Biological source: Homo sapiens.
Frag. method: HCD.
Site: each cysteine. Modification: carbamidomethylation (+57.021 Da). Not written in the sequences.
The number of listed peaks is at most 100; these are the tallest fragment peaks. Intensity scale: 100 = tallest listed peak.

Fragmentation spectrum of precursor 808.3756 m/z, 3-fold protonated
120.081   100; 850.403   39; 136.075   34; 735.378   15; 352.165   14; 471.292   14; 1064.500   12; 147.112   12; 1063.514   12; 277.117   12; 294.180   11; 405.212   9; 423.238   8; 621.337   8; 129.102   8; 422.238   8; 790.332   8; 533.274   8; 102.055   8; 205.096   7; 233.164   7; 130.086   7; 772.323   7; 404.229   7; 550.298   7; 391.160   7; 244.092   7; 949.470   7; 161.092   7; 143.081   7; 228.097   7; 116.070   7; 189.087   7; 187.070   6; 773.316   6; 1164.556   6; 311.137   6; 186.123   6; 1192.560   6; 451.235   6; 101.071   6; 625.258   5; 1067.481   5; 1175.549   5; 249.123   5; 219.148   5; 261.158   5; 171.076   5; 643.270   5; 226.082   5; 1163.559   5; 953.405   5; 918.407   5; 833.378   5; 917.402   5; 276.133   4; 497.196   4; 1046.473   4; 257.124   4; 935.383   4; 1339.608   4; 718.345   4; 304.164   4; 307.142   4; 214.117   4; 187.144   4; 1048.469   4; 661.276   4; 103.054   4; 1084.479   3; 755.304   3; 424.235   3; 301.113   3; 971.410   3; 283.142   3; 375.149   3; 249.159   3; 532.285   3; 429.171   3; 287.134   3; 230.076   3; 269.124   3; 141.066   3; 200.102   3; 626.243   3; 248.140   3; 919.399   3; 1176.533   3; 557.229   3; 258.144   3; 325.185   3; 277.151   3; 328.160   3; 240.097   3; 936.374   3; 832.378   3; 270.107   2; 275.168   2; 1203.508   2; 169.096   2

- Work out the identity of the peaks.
  101.071: imm Q
102.055: imm E
120.081: imm F
129.102: y1-H2O
130.086: y1-NH3
136.075: imm Y
147.112: y1
161.092: a2
171.076: b2-H2O
186.123: internal NV-CO
187.070: internal GE
189.087: b2
200.102: internal AQ
214.117: internal NV
226.082: internal EN-H2O
228.097: b3-H2O
230.076: internal DN
233.164: internal LF-CO
244.092: internal EN
248.140: internal QF-CO
249.123: internal FE-CO
257.124: internal QQ
261.158: internal LF
269.124: internal GTQ-H2O
276.133: internal QF
277.117: internal FE
277.151: y2-NH3
283.142: internal FY-CO
287.134: internal GTQ
294.180: y2
301.113: internal DNA
311.137: internal FY
328.160: internal AQQ
375.149: b4
391.160: internal FEN
404.229: y3-H2O
405.212: y3-NH3
422.238: y3
429.171: internal DNAQ
532.285: y4-H2O
533.274: y4-NH3
550.298: y4
621.337: y5
643.270: b7-H2O
661.276: b7
718.345: y6-NH3
735.378: y6
790.332: b8-H2O
833.378: y7-NH3
850.403: y7
949.470: y8
953.405: b9-H2O
971.410: b9
1063.514: y9
1192.560: y10

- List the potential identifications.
  STGEGTQFYLFENVDNAQQFK
Assignment confidence: 0.99

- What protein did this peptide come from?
  Heme oxygenase 2 (HMOX2, P30519), residues 179 to 199.

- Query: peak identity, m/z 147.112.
  m/z 147.112: y1, the last residue (K), charge 1+.

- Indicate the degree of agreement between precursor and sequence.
  The error is -1.1 ppm relative to the theoretical m/z of 808.3765.

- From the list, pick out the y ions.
  y1, y2, y3, y4, y5, y6, y7, y8, y9 and y10.